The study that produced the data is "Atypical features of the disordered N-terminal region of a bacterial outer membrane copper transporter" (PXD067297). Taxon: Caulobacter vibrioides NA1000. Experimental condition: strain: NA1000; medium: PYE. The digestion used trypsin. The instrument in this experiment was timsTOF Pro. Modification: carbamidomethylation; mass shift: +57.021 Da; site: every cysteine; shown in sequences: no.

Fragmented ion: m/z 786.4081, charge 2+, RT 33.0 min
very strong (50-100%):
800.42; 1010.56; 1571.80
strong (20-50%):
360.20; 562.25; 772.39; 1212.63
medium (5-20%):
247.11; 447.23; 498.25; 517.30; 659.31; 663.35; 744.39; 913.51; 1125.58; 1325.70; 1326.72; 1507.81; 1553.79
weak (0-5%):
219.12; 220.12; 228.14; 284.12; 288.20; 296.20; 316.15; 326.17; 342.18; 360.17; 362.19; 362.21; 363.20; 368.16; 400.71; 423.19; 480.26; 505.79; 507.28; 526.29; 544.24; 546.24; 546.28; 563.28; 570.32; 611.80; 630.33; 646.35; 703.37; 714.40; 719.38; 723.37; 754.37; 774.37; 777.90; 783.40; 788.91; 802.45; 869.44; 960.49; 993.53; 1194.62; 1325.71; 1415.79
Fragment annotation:
b2	247.11
y2	288.20
b3-CH4SO	296.20
int(LSD)	316.15
b3-H2O	342.18
b3	360.20
y7²⁺	400.71
b4	447.23
b5-CH4SO	498.25
y9²⁺	505.79
y4	517.30
b5-H2O	544.24
b5	562.25
y5	646.35
b6	659.31
y12²⁺	663.35
y6	703.37
a7	744.39
b7-H2O	754.37
b7	772.39
precursor-NH3²⁺	777.90
y7-NH3	783.40
y7	800.42
b8	869.44
y8	913.51
y9-NH3	993.53
y9	1010.56
y10	1125.58
y11-H2O	1194.62
y11	1212.63
y12	1325.71
y12 iso1	1326.72
precursor	1571.80
Best match: M[Oxidation]VLSDPLPGETQIR (99%)
Chemical formula: C67H114N18O23S; Error: -0.5 ppm; Backbone bonds with an ion: 10 of 13; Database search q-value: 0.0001; Source protein: OAR protein (CCNA_00974, A0A0H3C6X0); Measured neutral mass: 1570.802 Da